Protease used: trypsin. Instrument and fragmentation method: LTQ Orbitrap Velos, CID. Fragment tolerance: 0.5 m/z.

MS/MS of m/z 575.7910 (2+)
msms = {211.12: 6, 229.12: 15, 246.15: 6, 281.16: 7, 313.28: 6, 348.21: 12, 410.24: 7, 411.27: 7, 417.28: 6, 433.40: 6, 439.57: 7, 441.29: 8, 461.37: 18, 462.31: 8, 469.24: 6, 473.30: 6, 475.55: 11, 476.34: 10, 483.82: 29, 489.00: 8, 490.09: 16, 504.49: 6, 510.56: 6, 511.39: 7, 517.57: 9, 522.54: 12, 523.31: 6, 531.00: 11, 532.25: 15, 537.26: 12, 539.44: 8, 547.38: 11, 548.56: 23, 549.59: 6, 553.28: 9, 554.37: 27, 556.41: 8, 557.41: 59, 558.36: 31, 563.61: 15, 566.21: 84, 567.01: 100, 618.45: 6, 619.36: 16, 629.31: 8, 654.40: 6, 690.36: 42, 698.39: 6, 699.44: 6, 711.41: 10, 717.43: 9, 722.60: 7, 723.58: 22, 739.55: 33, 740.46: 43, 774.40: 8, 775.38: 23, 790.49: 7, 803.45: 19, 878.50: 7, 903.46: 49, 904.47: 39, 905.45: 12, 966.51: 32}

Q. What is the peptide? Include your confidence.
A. AIYIAENNDK
Match probability: 99%

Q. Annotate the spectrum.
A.
  619.36 y5
  690.36 y6
  803.45 y7
  966.51 y8
  483.82 y8++
  348.21 b3
  461.37 b4
  532.25 b5
  775.38 b7
  473.30 y4-NH3
  433.40 a4
  567.01 precursor-H2O++

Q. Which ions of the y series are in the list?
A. y5, y6, y7 and y8.

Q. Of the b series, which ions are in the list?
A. b3, b4, b5 and b7.

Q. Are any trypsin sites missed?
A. No site was missed.

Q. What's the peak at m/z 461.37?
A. m/z 461.37 is due to b4, that is, the first 4 residues (AIYI), charge 1+.